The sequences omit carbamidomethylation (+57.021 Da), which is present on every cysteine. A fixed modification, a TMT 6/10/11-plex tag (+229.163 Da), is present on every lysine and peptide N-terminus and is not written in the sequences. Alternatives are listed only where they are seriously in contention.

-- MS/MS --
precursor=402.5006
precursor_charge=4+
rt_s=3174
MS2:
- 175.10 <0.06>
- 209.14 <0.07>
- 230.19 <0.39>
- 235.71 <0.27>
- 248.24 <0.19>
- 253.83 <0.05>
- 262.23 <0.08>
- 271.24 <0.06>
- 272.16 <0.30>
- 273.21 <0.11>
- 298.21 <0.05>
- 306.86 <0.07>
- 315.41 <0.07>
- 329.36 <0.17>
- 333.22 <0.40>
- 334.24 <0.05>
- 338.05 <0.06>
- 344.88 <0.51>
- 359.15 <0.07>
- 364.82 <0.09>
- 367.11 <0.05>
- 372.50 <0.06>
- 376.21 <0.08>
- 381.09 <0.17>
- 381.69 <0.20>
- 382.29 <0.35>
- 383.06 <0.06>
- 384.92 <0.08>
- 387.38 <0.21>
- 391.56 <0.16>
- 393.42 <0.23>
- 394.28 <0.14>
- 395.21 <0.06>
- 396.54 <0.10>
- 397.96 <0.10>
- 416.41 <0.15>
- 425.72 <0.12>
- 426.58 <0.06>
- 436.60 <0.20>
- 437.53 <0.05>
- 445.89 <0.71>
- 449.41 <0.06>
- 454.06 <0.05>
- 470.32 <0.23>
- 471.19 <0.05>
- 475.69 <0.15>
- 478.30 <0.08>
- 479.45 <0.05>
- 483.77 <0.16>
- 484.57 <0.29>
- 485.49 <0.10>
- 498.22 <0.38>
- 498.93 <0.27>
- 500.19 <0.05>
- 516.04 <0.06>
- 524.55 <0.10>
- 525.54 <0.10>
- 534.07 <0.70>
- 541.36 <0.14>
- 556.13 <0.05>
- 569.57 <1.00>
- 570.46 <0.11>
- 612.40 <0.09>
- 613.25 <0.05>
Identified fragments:
175.10 y1+
262.23 y2+
333.22 y3+
470.32 y4+
541.36 y5+
271.24 y5++
612.40 y6+
306.86 y6++
344.88 b2++
393.42 b3++
498.22 b5++
534.07 b6++
569.57 b7++
471.19 y4+ 13C
613.25 y6+ 13C
Potential peptides:
- TKPPIAAHASR | almost certain
Mods: only the fixed ones
Formula: C66[13C]8H125N19[15N]2O18
Theoretical neutral mass: 1605.9721 Da
Precursor error: +0.8 ppm
Explained intensity: 38%
Bond coverage: 8 of 10
Protein match: E3 SUMO-protein ligase RanBP2 (RANBP2, P49792)
Neutral mass: 1605.973 Da
Peptide ends: one end was not made by the enzyme
Stretches of unproven order: T1-K2, P4-I5

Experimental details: The biological source of the sample is Homo sapiens. Digestion of the proteins employed trypsin. Acquisition: CID on Orbitrap Fusion. Fragment masses are of low resolution, good to about 0.5 m/z.